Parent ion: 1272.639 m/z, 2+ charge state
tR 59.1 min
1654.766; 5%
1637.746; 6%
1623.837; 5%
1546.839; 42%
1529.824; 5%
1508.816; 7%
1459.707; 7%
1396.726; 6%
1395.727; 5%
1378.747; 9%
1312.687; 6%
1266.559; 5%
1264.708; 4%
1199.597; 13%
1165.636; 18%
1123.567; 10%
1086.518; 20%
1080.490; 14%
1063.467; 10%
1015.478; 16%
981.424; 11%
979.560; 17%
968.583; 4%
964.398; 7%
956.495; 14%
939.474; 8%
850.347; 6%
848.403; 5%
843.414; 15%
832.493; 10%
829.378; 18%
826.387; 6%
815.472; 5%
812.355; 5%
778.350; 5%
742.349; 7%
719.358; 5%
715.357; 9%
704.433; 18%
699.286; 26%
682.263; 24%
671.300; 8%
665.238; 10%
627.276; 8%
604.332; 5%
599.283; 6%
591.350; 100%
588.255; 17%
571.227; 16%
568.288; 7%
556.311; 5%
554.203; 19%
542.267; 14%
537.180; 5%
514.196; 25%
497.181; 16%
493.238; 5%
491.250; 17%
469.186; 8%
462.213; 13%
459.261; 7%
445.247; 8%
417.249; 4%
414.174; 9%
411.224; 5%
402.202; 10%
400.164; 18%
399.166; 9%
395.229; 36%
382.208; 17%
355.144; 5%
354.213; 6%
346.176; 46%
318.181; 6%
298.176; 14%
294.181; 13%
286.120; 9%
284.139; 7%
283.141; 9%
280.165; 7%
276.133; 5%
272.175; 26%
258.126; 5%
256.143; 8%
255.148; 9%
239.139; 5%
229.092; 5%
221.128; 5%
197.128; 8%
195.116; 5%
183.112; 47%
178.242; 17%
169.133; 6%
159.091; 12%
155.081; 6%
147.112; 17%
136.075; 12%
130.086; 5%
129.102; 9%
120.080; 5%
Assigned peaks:
591.350,y5
1546.839,y13
395.229,y3
272.175,a2
400.164,int PGMN
704.433,y6
1165.636,y9
979.560,y8
382.208,int PANV
147.112,y1
571.227,int PGMNNG
298.176,int PVT
294.181,y2
462.213,int WFQ
159.091,immonium W
981.424,b9-17
832.493,y7
414.174,int NNGQ
715.357,int PANVWF
129.102,y1-18
283.141,int GQP
1378.747,y11
286.120,int PGM
445.247,int PVTF
568.288,int PANVW
280.165,int PVT-18
120.080,immonium F
1529.824,y13-17
130.086,y1-17
815.472,y7-17
1264.708,y10
Ranking: {"WIPGMNNGQPANVWFQLPVTFK": "probable"}
Formula: C121H174N30O29S
Calculated monoisotopic mass: 2543.2784 Da
Explained intensity: 41%
Bonds covered: 11 of 21
Measured neutral mass: 2543.263 Da
Order not shown by the fragments: W1-Q9, P10-A11, P18-V19

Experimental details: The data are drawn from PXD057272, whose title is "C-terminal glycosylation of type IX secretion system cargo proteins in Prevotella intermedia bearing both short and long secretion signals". Source species: Prevotella intermedia ATCC 25611 = DSM 20706. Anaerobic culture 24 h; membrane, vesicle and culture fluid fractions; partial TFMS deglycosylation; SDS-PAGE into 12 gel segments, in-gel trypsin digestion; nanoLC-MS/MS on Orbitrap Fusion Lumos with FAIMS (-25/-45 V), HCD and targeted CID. Experimental condition: strain: ATCC 25611; medium: brain-heart infusion and tryptic soy broth with hemin, vitamin K and cysteine; time: 24 h growth. The protease used was trypsin. The peptides were measured on Orbitrap Fusion Lumos.